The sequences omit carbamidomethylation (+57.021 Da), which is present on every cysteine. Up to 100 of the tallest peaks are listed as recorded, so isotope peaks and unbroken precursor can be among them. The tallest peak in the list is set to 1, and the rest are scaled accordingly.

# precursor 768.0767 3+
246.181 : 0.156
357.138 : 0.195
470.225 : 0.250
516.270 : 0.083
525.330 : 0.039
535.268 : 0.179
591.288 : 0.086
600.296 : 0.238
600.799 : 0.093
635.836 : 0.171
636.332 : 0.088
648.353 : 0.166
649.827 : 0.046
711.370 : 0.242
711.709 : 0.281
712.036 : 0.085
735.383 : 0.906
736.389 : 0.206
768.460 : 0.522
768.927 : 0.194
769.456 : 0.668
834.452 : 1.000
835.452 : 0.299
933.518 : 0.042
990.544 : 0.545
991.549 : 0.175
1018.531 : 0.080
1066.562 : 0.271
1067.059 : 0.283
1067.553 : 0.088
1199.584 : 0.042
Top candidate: GIPGSDIKVETSQGVVSLSSDVK, probability 90%
Molecular formula: C98H168N26O37 | Error: +0.8 ppm | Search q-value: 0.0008 | Protein's organism: Pseudomonas putida
What each peak is: y2 246.181, internal PGSD 357.138, internal PGSDI 470.225, y5 535.268, y6 648.353, y21^3 711.370, y21^3+i 711.709, y7 735.383, y7+i 736.389, y8 834.452, y8+i 835.452, y9 933.518, y10 990.544, y10+i 991.549, y21^2 1066.562, y21^2+i 1067.059, y21^2+2i 1067.553

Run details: Species sampled: Pseudomonas putida KT2440. Conditions of this sample: strain: PaW85 (KT2440 isogenic); material: whole cells; genotype: rluA deletion; medium: M9 glucose + casamino acids; time: mid-log phase. The digest was prepared with trypsin. Analysis was carried out on LTQ Orbitrap XL.